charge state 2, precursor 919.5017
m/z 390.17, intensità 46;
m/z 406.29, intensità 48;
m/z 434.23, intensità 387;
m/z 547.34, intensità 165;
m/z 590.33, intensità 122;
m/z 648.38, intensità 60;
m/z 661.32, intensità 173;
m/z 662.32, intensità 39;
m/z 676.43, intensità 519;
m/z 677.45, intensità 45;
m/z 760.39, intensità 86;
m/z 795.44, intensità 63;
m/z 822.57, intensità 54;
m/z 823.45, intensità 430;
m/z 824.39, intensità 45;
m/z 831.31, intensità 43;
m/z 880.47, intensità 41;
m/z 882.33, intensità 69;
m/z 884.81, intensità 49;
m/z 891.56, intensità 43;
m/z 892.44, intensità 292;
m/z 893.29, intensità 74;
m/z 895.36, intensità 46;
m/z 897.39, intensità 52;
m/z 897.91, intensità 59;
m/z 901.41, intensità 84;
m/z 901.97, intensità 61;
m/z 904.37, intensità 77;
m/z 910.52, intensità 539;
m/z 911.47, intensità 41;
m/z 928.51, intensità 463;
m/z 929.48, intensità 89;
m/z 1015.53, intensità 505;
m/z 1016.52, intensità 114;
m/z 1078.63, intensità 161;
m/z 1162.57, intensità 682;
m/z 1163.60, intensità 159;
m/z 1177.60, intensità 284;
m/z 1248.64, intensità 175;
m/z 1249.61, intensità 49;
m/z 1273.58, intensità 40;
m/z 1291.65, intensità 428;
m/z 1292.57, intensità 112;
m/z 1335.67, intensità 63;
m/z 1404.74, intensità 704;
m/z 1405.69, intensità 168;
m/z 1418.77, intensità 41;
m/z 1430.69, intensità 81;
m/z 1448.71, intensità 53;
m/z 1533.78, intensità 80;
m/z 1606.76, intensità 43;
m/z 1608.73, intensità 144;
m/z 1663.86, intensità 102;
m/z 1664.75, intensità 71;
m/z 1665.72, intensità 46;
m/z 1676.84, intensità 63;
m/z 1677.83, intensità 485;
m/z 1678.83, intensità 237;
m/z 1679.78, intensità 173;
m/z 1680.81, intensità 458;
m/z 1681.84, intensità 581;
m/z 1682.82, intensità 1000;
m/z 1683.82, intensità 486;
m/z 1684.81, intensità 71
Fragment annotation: 390.17 is y3, 590.33 is y5, 661.32 is y6, 760.39 is y7, 831.31 is y8, 928.51 is y9, 1015.53 is y10, 1162.57 is y11, 1291.65 is y12, 1404.74 is y13, 434.23 is b1, 547.34 is b2, 676.43 is b3, 823.45 is b4, 1078.63 is b7, 1177.60 is b8, 1248.64 is b9, 1335.67 is b10, 1448.71 is b11, 1663.86 is b13, 1273.58 is y12-H2O, 892.44 is b5-H2O, 1430.69 is b11-H2O, 406.29 is a1, 648.38 is a3, 795.44 is a4, 882.33 is a5, 662.32 is y6 M+1, 677.45 is b3 M+1, 824.39 is b4 M+1, 893.29 is b5-H2O M+1, 929.48 is y9 M+1, 1016.52 is y10 M+1, 1163.60 is y11 M+1, 1249.61 is b9 M+1, 1292.57 is y12 M+1, 1405.69 is y13 M+1, 1664.75 is b13 M+1
Match: (+304.21)-ELEFSPAVASLSQR (very strong)
PTMs: a TMTpro tag on the N-terminus; Formula: C75[13C]7H133N19[15N]2O26; Calculated mass: 1836.9906 Da; Mass error: -1.0 ppm; Intensity explained: 59%; Bonds covered: 12 of 13; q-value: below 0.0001; Protein match: Uncharacterized protein (KY5_4213, A0A291QBZ8); Protein positions: 698-711; Measured neutral mass: 1836.989 Da; Order not shown by the fragments: S12-Q13

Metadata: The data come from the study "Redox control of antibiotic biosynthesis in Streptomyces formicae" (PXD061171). The biological source of the sample is Streptomyces formicae. Recorded for this sample: material: whole-cell biomass; medium: SFM agar; time: 5 days growth. Protease for the digest: trypsin. Peptides were fragmented with CID and the spectra were recorded on Orbitrap Eclipse. MS2 resolution: low (0.5 m/z tolerance).